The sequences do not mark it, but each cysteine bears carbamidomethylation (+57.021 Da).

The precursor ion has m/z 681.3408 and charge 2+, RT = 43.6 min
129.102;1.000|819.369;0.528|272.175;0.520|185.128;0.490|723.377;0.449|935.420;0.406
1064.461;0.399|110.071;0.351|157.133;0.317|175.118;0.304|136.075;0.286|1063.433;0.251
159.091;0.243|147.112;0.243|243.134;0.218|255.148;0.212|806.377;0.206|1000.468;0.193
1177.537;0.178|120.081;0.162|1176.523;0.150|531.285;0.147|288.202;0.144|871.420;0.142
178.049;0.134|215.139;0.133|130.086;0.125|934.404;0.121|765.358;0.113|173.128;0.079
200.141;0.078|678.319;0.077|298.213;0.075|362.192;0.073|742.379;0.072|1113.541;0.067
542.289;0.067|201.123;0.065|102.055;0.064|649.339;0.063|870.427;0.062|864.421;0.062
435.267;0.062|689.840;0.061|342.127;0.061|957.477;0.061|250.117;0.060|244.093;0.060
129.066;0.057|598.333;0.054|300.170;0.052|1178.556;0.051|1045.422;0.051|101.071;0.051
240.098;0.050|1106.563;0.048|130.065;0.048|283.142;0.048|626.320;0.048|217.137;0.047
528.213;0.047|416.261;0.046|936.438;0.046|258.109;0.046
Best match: LALEEQM(ox)DQLR
Conf.: high
Other possibilities: none
PTMs: oxidation on M7
Molecular formula: C56H96N16O21S
Calculated mass: 1360.6657 Da
Error: +1.0 ppm
Share of listed intensity explained: 34%
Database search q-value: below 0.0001
Explained peaks:
imm(Q) 101.071
imm(E) 102.055
a2 157.133
y1 175.118
b2 185.128
y2 288.202
b3 298.213
y3 416.261
y4 531.285
parent-CH4SO 2+ 649.339
y5 678.319
y6-CH4SO 742.379
y6 806.377
y7-CH4SO 871.420
y7 935.420
y8-CH4SO 1000.468
y8 1064.461
y9-CH4SO 1113.541
y9 1177.537

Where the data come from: The sample was sourced from Nasonia vitripennis. The digestion used trypsin. The peptides were measured on Q Exactive HF.